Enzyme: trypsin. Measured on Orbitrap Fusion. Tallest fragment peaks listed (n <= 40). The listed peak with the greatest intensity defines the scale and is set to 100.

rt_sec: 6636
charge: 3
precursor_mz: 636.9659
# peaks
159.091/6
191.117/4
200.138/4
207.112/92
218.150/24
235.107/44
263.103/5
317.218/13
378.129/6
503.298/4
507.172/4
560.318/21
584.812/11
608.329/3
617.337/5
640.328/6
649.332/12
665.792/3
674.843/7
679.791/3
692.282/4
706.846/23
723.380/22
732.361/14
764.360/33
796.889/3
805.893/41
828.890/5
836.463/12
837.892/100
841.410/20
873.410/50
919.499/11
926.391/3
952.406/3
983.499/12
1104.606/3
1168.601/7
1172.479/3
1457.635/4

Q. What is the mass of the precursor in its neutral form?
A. A neutral mass of 1907.876 Da follows from (m/z − 1.00728) × 3.

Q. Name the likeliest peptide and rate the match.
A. YAFDDEGKM[Oxidation]LYGWVAK - high

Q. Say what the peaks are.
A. 218.150 [y_2]; 317.218 [y_3]; 503.298 [y_4]; 560.318 [y_5]; 723.380 [y_6]; 836.463 [y_7]; 983.499 [y_8]; 584.812 [y_10^2]; 649.332 [y_11^2]; 706.846 [y_12^2]; 764.360 [y_13^2]; 837.892 [y_14^2]; 873.410 [y_15^2]; 235.107 [b_2]; 926.391 [b_8]; 200.138 [y_2-18]; 919.499 [y_8-64]; 617.337 [y_11-64^2]; 640.328 [y_11-18^2]; 674.843 [y_12-64^2]; 732.361 [y_13-64^2]; 805.893 [y_14-64^2]; 828.890 [y_14-18^2]; 841.410 [y_15-64^2]; 207.112 [a_2]; 263.103 [internal-FD]; 378.129 [internal-FDD]; 507.172 [internal-FDDE]; 159.091 [W immonium]

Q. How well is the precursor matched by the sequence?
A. Calculation gives m/z 636.9661, hence an error of -0.3 ppm.